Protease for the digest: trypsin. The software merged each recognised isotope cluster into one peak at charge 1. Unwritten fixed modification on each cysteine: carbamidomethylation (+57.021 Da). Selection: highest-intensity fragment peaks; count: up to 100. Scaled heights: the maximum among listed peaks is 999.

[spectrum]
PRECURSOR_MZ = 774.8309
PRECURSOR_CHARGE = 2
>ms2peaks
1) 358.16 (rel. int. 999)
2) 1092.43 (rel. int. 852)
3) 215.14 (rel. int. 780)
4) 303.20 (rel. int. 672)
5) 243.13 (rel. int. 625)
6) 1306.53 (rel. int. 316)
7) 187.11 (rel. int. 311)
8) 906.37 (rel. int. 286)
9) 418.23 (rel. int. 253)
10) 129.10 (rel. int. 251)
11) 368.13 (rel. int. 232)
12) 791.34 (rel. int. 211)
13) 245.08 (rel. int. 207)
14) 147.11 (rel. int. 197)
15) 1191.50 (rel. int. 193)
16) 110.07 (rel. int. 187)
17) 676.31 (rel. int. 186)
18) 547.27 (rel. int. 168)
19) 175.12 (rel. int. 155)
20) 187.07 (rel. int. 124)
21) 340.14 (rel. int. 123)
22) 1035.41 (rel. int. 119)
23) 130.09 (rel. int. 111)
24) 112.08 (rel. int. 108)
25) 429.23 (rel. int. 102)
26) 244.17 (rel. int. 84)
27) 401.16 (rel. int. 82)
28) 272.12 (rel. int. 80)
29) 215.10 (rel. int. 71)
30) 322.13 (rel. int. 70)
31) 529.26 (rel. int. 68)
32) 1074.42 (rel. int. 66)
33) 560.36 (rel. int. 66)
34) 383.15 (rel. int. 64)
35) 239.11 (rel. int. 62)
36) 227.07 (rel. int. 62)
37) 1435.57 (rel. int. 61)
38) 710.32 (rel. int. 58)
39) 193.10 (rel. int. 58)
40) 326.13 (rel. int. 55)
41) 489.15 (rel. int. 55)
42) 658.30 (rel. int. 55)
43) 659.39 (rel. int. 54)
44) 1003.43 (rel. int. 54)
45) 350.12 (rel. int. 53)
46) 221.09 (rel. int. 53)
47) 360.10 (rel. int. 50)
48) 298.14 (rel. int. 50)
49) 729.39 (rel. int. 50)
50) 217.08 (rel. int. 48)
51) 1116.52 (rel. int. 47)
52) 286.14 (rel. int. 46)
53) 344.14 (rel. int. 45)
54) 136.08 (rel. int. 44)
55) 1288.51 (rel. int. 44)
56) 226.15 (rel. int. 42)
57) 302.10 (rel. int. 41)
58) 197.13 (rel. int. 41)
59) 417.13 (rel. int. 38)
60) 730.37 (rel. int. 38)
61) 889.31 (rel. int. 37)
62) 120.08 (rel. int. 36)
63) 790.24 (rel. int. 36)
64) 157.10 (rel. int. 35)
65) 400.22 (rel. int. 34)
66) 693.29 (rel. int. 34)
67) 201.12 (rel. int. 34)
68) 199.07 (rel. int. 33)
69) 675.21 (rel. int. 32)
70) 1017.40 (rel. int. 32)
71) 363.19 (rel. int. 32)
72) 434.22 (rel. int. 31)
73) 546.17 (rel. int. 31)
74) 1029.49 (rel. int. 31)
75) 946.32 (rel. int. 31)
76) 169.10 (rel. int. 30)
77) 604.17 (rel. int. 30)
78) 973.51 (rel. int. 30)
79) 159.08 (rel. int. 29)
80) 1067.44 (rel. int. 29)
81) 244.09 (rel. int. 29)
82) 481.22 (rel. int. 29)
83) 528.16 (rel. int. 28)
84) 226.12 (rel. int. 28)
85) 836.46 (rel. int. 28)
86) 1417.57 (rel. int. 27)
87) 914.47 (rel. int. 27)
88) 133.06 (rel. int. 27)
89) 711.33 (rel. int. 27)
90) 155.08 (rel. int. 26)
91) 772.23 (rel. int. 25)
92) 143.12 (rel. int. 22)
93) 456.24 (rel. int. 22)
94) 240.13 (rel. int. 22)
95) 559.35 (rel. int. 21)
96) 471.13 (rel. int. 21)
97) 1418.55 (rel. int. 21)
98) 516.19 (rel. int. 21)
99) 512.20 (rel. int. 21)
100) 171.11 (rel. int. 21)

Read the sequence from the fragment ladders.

The precursor ion at m/z 774.8309 carries charge 2+, so its neutral mass is 1547.647 Da.

Beginning at water plus a proton (19.018), read the y ions from the C-terminus:
y1 147.11: +128.09 = K
y? 303.20: +156.09 = a mass that would fit R, or G + V
y? 418.23: +115.03 = D
y? 547.27: +129.04 = E
y? 676.31: +129.04 = E
y? 791.34: +115.03 = D
y? 906.37: +115.03 = D
y? 1035.41: +129.04 = E
y? 1092.43: +57.02 = G
y? 1191.50: +99.07 = V
y? 1306.53: +115.03 = D
y? 1435.57: +129.04 = E
Step from the last y ion to MH+: 113.08 = L/I

b fragments, read from the N-terminus, starting with one proton (1.007):
b2 243.13: +242.12 = a mass that would fit E + L/I, or K + N
b3 358.16: +115.03 = D

So far the sequence reads LEDVGEDDEED[156.09 Da]K, with masses in place of the unread parts. Each L may be isoleucine.

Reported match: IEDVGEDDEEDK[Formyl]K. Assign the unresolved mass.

Gap 156.09 -> K[Formyl] (156.090)
Its calculated mass is 1547.647 Da, and the precursor gives 1547.647.

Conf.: 0.90
Fragment annotation:
b3	358.16
y9	1092.43
a2	215.14
y2	303.20
b2	243.13
y11	1306.53
int DV-CO	187.11
y7	906.37
y3	418.23
y1-H2O	129.10
y6	791.34
int ED	245.08
y1	147.11
y10	1191.50
y5	676.31
y4	547.27
int GE	187.07
y8	1035.41
y1-NH3	130.09
int EDK[Formyl]	401.16
int DK[Formyl]	272.12
int DV	215.10
y4-H2O	529.26
y9-H2O	1074.42
int EDK[Formyl]-H2O	383.15
int ED-H2O	227.07
y12	1435.57
int EDV-H2O	326.13
int EDDE	489.15
y5-H2O	658.30
int EDD	360.10
int ED-CO	217.08
int VGE	286.14
int EDV	344.14
y11-H2O	1288.51
int GED	302.10
int GEDD	417.13
int VG	157.10
y8-H2O	1017.40
int GE-CO	159.08
y12-H2O	1417.57
y12-NH3	1418.55